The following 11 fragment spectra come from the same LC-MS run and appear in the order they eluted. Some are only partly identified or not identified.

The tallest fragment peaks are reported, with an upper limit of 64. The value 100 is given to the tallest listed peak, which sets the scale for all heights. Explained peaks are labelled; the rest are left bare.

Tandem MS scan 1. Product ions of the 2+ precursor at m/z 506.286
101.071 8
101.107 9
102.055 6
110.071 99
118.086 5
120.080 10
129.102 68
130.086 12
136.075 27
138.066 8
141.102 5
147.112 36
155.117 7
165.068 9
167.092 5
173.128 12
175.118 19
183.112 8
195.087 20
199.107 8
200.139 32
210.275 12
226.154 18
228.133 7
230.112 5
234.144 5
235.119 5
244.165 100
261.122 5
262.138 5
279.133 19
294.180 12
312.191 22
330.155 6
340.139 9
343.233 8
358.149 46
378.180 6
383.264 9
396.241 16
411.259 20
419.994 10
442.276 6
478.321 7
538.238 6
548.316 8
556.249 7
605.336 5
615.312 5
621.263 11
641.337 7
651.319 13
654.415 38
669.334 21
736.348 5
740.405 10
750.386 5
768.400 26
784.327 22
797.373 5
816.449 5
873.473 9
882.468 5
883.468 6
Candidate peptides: no peptide assigned

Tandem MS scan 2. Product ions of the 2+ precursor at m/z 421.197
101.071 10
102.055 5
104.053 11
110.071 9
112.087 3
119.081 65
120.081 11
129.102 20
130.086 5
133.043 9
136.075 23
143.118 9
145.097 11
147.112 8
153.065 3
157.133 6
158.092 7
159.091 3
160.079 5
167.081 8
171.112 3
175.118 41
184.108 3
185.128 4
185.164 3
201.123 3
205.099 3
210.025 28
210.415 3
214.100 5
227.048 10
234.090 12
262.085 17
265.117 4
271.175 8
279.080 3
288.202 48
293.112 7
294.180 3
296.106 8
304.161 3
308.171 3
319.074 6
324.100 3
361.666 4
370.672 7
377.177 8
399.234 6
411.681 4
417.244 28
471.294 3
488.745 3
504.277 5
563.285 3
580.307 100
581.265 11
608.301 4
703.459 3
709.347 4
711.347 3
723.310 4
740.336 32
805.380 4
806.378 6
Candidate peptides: none found

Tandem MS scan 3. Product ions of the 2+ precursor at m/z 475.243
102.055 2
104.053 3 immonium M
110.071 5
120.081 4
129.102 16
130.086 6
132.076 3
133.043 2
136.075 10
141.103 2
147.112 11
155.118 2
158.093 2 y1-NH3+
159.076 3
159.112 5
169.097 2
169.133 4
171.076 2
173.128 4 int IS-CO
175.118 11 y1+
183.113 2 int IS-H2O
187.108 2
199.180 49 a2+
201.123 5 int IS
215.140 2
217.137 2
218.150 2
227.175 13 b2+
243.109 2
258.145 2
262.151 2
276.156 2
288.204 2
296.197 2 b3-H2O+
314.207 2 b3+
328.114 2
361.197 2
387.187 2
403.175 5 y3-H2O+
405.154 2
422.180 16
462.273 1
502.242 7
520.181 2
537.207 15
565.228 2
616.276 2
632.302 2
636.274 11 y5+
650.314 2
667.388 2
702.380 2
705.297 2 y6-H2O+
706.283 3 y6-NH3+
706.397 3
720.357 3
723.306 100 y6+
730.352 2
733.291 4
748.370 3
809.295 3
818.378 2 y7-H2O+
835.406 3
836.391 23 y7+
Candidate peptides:
#1 IISTNMDR (70%)

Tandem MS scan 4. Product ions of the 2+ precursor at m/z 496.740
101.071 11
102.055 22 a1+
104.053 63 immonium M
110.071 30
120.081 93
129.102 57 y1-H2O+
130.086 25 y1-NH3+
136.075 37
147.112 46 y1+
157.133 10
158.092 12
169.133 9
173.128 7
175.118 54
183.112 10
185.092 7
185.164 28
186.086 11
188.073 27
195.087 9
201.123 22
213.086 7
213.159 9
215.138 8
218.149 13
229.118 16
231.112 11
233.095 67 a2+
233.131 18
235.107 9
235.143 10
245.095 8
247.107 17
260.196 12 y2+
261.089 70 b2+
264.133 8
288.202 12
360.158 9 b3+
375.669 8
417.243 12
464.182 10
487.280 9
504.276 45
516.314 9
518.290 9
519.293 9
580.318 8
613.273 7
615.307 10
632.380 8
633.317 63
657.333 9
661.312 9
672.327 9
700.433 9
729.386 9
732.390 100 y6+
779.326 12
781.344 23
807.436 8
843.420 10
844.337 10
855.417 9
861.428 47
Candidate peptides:
#1 EMVEM[Oxidation]PLK (55%)

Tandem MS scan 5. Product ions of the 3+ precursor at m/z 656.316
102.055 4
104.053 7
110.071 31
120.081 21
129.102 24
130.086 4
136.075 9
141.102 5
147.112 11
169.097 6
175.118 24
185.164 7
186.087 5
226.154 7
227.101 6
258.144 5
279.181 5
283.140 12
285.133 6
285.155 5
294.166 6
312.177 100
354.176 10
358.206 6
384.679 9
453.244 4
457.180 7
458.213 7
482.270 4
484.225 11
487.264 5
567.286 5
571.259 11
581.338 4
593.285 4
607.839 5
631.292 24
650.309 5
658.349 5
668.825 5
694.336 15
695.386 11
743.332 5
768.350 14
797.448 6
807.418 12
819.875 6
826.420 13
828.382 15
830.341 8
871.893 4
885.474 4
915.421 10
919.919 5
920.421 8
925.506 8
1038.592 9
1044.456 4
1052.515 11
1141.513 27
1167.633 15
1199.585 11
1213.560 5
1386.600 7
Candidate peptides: no confident match

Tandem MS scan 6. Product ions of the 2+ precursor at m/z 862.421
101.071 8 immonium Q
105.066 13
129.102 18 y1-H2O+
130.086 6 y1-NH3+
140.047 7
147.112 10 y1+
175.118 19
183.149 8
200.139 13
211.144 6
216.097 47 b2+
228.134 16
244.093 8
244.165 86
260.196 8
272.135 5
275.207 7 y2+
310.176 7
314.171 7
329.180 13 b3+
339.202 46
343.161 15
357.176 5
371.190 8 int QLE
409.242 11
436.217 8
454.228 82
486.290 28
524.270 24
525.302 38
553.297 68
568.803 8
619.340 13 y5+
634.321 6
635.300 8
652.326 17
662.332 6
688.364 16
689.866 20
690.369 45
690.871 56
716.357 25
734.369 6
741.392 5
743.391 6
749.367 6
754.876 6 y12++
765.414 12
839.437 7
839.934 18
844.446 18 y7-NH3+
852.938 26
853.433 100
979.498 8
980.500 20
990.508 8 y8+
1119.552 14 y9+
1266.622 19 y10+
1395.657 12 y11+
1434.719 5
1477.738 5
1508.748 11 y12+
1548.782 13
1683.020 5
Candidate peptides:
#1 SQLEFEEEITQDKK (99%)
Mods: none
Theoretical neutral mass: 1722.8312 Da
Backbone bonds with an ion: 8 of 13
Residues the ladder does not order: S1-Q2, E7-I9, T10-D12

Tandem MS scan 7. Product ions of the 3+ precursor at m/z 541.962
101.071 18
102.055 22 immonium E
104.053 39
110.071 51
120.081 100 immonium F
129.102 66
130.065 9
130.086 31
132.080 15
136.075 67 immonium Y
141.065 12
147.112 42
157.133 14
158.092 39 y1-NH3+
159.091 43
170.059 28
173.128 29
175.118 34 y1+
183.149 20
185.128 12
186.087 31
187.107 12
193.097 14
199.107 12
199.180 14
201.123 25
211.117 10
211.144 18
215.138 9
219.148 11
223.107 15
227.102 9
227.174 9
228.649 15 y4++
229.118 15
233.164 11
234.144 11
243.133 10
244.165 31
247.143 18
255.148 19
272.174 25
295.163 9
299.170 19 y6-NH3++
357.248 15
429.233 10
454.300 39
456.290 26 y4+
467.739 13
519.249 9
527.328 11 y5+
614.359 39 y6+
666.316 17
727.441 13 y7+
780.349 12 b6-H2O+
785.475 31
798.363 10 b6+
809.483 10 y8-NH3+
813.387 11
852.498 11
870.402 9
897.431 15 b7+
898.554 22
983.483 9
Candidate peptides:
#1 KYEFETVLSAPIAR (90%)
Mods: none
Theoretical neutral mass: 1622.8668 Da
Backbone bonds with an ion: 6 of 13
Residues the ladder does not order: K1-T6, P11-A13

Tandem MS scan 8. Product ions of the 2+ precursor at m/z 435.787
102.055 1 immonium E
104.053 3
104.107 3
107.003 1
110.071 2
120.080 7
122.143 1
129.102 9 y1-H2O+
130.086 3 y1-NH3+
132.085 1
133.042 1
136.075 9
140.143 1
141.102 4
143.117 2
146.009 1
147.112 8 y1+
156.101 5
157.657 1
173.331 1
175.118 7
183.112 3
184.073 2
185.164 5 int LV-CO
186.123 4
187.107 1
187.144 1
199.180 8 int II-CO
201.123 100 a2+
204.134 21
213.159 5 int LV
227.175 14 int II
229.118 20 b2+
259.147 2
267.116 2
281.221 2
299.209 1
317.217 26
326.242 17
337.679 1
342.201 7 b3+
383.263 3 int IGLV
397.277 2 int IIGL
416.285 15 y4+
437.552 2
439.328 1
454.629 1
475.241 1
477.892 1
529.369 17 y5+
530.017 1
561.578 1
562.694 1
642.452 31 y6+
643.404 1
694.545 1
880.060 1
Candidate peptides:
#1 VEIIGLVK (55%)

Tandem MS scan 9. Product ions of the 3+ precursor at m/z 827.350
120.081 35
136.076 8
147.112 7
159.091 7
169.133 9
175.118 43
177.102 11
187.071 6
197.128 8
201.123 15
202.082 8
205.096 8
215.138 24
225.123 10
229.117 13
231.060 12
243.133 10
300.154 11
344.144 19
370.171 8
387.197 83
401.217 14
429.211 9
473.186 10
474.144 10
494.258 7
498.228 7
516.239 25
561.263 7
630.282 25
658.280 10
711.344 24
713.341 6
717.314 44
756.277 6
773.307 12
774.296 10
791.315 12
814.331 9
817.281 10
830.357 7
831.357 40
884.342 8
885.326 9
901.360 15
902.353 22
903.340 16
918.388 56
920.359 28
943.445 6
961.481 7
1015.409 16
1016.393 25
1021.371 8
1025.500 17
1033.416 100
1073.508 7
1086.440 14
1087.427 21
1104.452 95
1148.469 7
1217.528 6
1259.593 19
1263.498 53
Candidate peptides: no reliable match

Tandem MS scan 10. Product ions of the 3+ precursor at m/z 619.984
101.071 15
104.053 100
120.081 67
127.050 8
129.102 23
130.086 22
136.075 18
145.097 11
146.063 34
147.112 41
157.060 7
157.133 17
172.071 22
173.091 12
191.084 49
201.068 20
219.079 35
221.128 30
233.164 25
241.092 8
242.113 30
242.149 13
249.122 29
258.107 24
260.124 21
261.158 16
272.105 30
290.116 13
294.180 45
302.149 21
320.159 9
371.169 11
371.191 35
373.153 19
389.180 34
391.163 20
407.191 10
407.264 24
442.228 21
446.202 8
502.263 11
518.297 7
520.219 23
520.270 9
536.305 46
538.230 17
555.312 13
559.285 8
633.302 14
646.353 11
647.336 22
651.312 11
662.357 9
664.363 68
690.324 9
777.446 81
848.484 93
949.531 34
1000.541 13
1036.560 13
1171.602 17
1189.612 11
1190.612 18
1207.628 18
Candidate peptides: unidentified

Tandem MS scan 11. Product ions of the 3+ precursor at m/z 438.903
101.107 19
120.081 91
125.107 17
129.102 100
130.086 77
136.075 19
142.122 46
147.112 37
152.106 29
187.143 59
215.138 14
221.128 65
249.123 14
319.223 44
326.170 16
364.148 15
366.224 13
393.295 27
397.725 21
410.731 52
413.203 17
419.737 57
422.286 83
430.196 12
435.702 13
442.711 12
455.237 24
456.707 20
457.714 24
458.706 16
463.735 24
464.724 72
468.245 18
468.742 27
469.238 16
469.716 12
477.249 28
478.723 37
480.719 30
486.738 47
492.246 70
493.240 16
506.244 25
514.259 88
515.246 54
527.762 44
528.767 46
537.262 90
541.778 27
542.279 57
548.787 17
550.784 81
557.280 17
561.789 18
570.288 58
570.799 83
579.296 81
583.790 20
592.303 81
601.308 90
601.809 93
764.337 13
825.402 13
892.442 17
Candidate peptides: no reliable match

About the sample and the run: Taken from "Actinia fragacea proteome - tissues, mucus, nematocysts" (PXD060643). Taxonomy: Actinia fragacea. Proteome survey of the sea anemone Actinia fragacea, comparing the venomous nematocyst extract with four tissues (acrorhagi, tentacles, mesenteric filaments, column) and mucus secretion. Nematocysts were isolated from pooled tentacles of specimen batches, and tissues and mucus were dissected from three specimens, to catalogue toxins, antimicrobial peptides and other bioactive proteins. The sample: material: nematocysts; extract: SDT buffer protein extract, trypsin digest. Protein digestion was performed with trypsin. Mass spectrometer: Q Exactive HF.